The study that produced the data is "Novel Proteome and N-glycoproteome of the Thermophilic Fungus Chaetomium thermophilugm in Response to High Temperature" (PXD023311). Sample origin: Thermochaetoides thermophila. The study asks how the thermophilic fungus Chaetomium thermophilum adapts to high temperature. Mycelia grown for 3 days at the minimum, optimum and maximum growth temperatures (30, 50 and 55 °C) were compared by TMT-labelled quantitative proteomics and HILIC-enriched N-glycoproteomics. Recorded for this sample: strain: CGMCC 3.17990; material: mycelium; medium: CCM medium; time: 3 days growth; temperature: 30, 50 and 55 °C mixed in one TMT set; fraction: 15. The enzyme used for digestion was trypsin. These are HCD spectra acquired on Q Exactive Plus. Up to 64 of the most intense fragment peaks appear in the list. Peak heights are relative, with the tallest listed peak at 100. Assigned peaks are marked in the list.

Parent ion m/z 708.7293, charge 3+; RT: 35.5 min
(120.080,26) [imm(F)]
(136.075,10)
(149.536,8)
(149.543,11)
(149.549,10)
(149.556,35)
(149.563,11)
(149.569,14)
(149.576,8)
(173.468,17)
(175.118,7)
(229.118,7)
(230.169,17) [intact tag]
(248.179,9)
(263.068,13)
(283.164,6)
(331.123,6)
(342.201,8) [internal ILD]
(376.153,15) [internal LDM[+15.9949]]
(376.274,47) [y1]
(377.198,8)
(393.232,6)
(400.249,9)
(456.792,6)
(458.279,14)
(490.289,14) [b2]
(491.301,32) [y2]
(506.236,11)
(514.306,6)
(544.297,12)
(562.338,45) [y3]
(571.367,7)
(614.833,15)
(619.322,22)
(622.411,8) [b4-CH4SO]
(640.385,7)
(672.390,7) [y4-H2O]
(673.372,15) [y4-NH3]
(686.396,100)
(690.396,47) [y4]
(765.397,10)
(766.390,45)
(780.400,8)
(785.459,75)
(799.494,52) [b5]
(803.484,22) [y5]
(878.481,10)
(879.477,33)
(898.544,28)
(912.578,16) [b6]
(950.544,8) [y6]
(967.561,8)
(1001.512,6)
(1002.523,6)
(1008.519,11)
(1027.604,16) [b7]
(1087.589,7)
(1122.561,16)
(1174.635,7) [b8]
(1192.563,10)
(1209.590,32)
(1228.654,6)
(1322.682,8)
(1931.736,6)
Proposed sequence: [+229.1629]-M[+15.9949]LPVILDM[+15.9949]FLQADK[+229.1629] 0.99
PTMs: a TMT 6/10/11-plex tag on the N-terminus, oxidation on M1, oxidation on M8 and a TMT 6/10/11-plex tag on K14
Calculated mass: 2123.1776 Da
Precursor error: -5.4 ppm
Cleavages seen: 10 of 13
Measured neutral mass: 2123.166 Da